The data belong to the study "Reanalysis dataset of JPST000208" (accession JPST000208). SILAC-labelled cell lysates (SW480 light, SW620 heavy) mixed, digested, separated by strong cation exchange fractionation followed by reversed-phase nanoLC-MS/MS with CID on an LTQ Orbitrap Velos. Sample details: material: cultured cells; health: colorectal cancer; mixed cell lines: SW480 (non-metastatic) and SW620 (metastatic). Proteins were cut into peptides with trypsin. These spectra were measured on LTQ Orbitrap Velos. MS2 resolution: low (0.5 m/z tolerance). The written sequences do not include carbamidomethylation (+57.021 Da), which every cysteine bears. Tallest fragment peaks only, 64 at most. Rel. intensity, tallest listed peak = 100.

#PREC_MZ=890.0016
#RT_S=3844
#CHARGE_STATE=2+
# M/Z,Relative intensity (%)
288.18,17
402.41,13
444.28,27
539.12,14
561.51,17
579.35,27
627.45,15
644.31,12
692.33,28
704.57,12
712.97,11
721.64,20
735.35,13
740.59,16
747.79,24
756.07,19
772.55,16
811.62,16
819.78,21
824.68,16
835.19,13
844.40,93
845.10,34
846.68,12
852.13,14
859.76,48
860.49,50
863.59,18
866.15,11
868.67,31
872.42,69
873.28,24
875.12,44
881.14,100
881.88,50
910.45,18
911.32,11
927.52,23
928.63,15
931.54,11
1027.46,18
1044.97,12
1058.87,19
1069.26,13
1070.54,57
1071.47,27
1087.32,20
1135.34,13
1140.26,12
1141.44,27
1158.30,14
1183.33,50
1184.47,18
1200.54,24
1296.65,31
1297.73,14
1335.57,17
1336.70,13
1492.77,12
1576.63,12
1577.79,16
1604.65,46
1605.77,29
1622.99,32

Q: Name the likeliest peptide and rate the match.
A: SYSKLLCGLLAERLR
Estimated probability: 0.99

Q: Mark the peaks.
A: 288.18 y2+, 444.28 y3+, 644.31 y5+, 927.52 y8+, 1087.32 y9+, 1200.54 y10+, 721.64 y12++, 846.68 y14++, 579.35 b5+, 692.33 b6+, 1335.57 b12+, 1604.65 b14+, 910.45 y8-NH3+, 1070.54 y9-NH3+, 881.14 precursor-H2O++, 881.88 precursor-NH3++, 911.32 y8-NH3+ isotope, 928.63 y8+ isotope, 1071.47 y9-NH3+ isotope, 1336.70 b12+ isotope, 1605.77 b14+ isotope

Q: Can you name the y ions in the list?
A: y2, y3, y5, y8, y9, y10, y12 and y14.